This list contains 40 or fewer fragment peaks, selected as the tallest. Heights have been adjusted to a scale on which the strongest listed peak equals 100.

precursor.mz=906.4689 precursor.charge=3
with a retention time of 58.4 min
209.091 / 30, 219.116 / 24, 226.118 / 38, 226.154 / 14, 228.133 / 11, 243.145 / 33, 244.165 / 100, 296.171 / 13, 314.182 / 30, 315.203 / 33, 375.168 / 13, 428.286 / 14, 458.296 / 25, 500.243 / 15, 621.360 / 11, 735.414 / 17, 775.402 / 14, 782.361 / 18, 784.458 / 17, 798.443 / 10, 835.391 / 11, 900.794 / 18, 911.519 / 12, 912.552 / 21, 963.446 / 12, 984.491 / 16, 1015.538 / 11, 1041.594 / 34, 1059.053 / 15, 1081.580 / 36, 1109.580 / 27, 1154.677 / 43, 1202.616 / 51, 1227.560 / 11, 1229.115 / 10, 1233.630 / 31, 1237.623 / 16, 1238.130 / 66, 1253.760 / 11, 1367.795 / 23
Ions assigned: y2 at 244.165, y22++ at 1238.130, y21++ at 1202.616, y10 at 1154.677, b2-NH3 at 226.118, y9 at 1041.594, y3 at 315.203, b2 at 243.145, b3 at 314.182, y19++ at 1109.580, y12 at 1367.795, y8 at 912.552, b14++ at 782.361, precursor-NH3+++ at 900.794, y7 at 784.458, b22++ at 1237.623, y18++ at 1059.053, b5 at 500.243, y2-H2O at 226.154, y4 at 428.286, b3-H2O at 296.171, b9 at 963.446, y11 at 1253.760, b8 at 835.391, int. NL at 228.133, y17++ at 1015.538, b22-NH3++ at 1229.115
ID: NKAGETSFQC[+57.0215]NLNVIEKEQVLAPK [99%]
Precursor mass error: -0.2 ppm
Bonds covered: 16 of 23
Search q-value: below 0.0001
Neutral mass: 2716.385 Da
Stretches of unproven order: N1-K2, G4-E5, C10-L12, E18-V20, P23-K24

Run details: Sample origin: Nasonia vitripennis. Cleavage enzyme: trypsin. Mass spectrometer used: Q Exactive HF.